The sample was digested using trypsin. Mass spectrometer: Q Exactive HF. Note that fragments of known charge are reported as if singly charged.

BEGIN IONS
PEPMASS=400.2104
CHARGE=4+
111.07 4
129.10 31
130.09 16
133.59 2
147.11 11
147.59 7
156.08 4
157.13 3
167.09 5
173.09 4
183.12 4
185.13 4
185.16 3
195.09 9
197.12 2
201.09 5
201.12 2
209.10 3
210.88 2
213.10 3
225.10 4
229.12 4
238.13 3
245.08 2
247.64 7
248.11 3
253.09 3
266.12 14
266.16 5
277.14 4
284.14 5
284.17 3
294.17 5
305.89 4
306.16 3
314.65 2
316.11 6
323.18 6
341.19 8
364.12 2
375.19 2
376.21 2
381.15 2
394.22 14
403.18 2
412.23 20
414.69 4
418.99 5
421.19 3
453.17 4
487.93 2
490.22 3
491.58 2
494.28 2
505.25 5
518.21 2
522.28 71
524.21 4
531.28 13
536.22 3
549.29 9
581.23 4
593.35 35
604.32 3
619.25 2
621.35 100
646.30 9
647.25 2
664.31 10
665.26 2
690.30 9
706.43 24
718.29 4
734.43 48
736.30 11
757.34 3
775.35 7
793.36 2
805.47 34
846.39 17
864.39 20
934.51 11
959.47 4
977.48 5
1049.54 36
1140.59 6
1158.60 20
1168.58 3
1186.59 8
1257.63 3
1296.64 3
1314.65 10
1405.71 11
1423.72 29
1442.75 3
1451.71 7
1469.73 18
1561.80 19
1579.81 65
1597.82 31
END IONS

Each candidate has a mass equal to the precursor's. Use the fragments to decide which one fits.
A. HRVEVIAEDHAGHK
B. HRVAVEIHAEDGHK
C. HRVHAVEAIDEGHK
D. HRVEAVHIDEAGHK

Option A: HRVEVIAEDHAGHK. Counting the matched b and y ions gives 22 for A, 11 for B, 9 for C and 12 for D.

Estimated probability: 0.99
Explained peaks: 147.11 is y(1), 284.17 is y(2), 341.19 is y(3), 412.23 is y(4), 549.29 is y(5), 664.31 is y(6), 793.36 is y(7), 864.39 is y(8), 977.48 is y(9), 294.17 is b(2), 147.59 is b(2)++, 197.12 is b(3)++, 522.28 is b(4), 621.35 is b(5), 734.43 is b(6), 805.47 is b(7), 934.51 is b(8), 1049.54 is b(9), 1186.59 is b(10), 1257.63 is b(11), 1314.65 is b(12), 1451.71 is b(13), 129.10 is y(1)-H2O, 130.09 is y(1)-NH3, 266.16 is y(2)-H2O, 323.18 is y(3)-H2O, 394.22 is y(4)-H2O, 646.30 is y(6)-H2O, 775.35 is y(7)-H2O, 846.39 is y(8)-H2O, 959.47 is y(9)-H2O, 1442.75 is y(13)-H2O, 277.14 is b(2)-NH3, 376.21 is b(3)-NH3, 505.25 is b(4)-NH3, 604.32 is b(5)-NH3, 1168.58 is b(10)-H2O, 1296.64 is b(12)-H2O, 494.28 is a(4), 593.35 is a(5), 706.43 is a(6), 1158.60 is a(10), 1423.72 is a(13), 1597.82 is precursor, 157.13 is internal-IA-CO, 167.09 is internal-GH-CO, 173.09 is internal-AE-CO, 185.13 is internal-IA, 195.09 is internal-GH, 201.09 is internal-AE, 201.12 is internal-VE-CO, 209.10 is internal-HA, 225.10 is internal-DH-CO, 229.12 is internal-VE, 245.08 is internal-ED, 253.09 is internal-DH, 266.12 is internal-HAG, 316.11 is internal-AED, 381.15 is internal-DHAG, 403.18 is internal-HAGH, 453.17 is internal-AEDH